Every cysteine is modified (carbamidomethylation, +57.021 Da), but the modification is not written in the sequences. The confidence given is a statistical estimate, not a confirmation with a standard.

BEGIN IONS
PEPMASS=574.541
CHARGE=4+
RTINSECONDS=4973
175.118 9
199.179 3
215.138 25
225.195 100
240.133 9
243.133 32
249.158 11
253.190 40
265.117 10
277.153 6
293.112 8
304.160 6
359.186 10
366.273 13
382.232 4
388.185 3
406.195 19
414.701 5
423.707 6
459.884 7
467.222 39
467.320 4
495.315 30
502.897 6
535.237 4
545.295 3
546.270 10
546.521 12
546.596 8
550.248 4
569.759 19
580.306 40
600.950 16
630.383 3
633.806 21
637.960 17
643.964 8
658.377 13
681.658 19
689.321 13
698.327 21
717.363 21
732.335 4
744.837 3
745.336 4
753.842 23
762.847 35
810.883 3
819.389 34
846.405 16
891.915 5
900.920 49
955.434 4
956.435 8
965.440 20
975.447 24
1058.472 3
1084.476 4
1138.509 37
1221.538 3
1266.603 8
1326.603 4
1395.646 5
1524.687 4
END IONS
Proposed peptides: {"[Delta:H(2)C(2)]-LLLEYLEEKYEEHLYER": "80%"}
Observed mass: 2294.135 Da
Ion assignments:
225.195  a(2)
900.920  y(13)^2+
580.306  y(4)
253.190  b(2)
467.222  y(3)
1138.509  y(8)
762.847  y(11)^2+
819.389  y(12)^2+
243.133  LE internal
495.315  b(4)
215.138  LE-CO internal
975.447  y(7)
753.842  y(11)-H2O^2+
717.363  y(5)
633.806  y(9)^2+
698.327  y(10)^2+
965.440  y(14)^2+
569.759  y(8)^2+
681.658  y(15)^3+
406.195  LEY internal
846.405  y(6)
600.950  y(13)^3+
689.321  y(10)-H2O^2+
658.377  b(5)
366.273  b(3)
249.158  YL-CO internal
265.117  EY-CO internal
359.186  y(5)^2+
175.118  y(1)
643.964  y(14)^3+
956.435  y(14)-H2O^2+
546.596  y(12)^3+
1266.603  y(9)
293.112  EY internal
277.153  YL internal
304.160  y(2)
423.707  y(6)^2+
414.701  y(6)-H2O^2+
891.915  y(13)-H2O^2+
1395.646  y(10)
550.248  EEKY internal
1524.687  y(11)
535.237  EYLE internal
467.320  a(4)
810.883  y(12)-NH3^2+
388.185  LEY-H2O internal
630.383  a(5)

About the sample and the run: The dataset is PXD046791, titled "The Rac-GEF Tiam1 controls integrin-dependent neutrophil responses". The specimen is from Mus musculus. The study asks how the Rac-GEF Tiam1 controls neutrophil adhesion, migration and effector responses. Proteins binding nucleotide-free GST-Rac1-G15A were pulled down from fMLP-stimulated wild type and Tiam1 knockout mouse neutrophils and identified by mass spectrometry. Sample details: material: neutrophils; treatment: fMLP; bait GST-Rac1-G15A; extract: GST-Rac1-G15A pull-down, high-pH reversed-phase fractions. Digestion: trypsin. Instrument and fragmentation method: Orbitrap Fusion Lumos, HCD.